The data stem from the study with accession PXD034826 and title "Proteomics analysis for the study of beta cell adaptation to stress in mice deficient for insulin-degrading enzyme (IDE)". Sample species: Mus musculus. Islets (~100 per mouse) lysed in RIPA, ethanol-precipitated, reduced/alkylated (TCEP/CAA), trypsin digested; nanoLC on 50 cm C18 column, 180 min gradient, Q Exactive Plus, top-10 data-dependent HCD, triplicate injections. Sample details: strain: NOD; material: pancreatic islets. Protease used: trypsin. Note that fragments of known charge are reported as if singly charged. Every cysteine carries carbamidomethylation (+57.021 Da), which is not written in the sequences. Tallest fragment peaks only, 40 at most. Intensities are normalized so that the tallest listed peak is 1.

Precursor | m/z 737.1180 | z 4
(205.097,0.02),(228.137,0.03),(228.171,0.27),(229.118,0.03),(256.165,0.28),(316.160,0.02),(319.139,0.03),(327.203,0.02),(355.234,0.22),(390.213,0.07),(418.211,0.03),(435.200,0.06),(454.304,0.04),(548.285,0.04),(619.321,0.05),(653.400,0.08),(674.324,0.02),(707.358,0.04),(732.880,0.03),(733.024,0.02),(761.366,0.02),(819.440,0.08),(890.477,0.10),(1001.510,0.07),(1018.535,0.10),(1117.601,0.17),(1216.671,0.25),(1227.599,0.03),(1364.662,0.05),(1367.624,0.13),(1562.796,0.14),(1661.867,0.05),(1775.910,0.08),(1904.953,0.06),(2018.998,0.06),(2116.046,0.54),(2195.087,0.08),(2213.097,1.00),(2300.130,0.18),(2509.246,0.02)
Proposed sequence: GFGGVQVSPPNENVVVHNPSRPWWER via the M+1 peak [medium]; or GFGGVQ[Deamidated]VSPPNENVVVHNPSRPWWER [very low]
Neutral mass: 2944.443 Da (M+1 peak)
Peak identities (best match):
  2213.097 y(18)
  2116.046 y(17)
  2300.130 y(19)
  1562.796 y(12)
  2195.087 y(18)-H2O
  1775.910 y(14)
  390.213 a(5)
  1904.953 y(15)
  2018.998 y(16)
  1364.662 y(10)
  1661.867 y(13)
  319.139 b(4)
  418.211 b(5)
  1227.599 y(9)
  327.203 int. VQV
  2509.246 y(21)-H2O
  205.097 b(2)
  674.324 y(10)-NH3^2